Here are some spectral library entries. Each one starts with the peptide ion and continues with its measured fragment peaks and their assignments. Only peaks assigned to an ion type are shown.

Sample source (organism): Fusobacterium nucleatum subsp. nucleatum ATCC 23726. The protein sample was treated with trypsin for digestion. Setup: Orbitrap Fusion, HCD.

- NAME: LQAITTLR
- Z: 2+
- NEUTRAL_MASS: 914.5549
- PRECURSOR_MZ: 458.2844
#m/e Abundance Annotation
157.133 3.4 internal AI-CO
158.092 3.8 y1-NH3
175.118 20.6 y1
185.127 4.9 internal AI
187.143 5.4 internal IT-CO
214.153 3.2 a2
215.139 3.9 internal IT
225.122 14.6 b2-NH3
242.149 30.5 b2
271.176 6.7 y2-NH3
288.201 3.9 y2
296.162 3.5 b3-NH3
313.186 11.0 b3
372.224 4.9 y3-NH3
389.249 8.3 y3
392.737 13.0 y7-H2O++
473.277 4.4 y4-NH3
490.301 32.0 y4
603.386 30.3 y5
656.411 3.3 y6-H2O
674.421 100.0 y6
785.456 16.8 y7-NH3
802.481 12.0 y7
Reliability: secure, 99%

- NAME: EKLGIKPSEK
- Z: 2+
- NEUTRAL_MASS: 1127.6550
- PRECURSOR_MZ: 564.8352
#m/e Abundance Annotation
129.102 100.0 y1-H2O
147.114 13.0 y1
240.135 56.3 b2-H2O
371.230 22.5 b3
442.229 18.8 y4-H2O
460.241 61.5 y4
555.829 38.6 prec-H2O++
588.343 23.9 y5
758.436 50.8 y7
871.525 43.4 y8
Reliability: secure, 99%